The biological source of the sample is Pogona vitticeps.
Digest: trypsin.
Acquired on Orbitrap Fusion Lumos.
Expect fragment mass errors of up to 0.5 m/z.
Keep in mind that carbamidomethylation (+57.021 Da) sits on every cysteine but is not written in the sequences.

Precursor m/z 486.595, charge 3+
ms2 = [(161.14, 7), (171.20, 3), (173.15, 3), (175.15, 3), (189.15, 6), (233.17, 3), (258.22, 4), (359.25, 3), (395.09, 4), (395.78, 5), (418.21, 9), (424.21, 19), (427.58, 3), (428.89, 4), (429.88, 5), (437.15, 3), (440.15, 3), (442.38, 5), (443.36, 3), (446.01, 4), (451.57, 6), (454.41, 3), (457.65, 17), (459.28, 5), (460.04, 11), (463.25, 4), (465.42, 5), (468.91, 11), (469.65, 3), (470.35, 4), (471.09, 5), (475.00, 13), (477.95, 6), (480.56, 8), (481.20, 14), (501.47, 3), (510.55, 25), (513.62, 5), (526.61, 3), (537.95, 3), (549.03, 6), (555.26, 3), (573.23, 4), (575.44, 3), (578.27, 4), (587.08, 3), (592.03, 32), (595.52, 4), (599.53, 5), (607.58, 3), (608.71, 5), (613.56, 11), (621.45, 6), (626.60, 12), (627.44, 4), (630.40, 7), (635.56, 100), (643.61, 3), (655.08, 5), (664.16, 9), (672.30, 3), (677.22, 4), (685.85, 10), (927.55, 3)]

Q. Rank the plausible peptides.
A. STSYTKIASTSRR, 0.99

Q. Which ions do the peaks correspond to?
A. 175.15 = y1; 418.21 = y3; 395.78 = y7^2; 460.04 = y8^2; 510.55 = y9^2; 592.03 = y10^2; 635.56 = y11^2; 424.21 = y11^3; 685.85 = y12^2; 457.65 = y12^3; 189.15 = b2; 470.35 = b9^2; 626.60 = y11-18^2; 161.14 = a2

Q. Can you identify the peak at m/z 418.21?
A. The ion at m/z 418.21 is y3, corresponding to the last 3 residues (SRR), charge 1+.

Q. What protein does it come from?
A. non-specific serine/threonine protein kinase (DCLK1, A0A6J0SWQ0), residues 281 to 293.

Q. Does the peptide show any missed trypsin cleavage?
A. Missed cleavages: 2; C-terminal to K6 and R12.

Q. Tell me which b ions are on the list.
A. b2 and b9.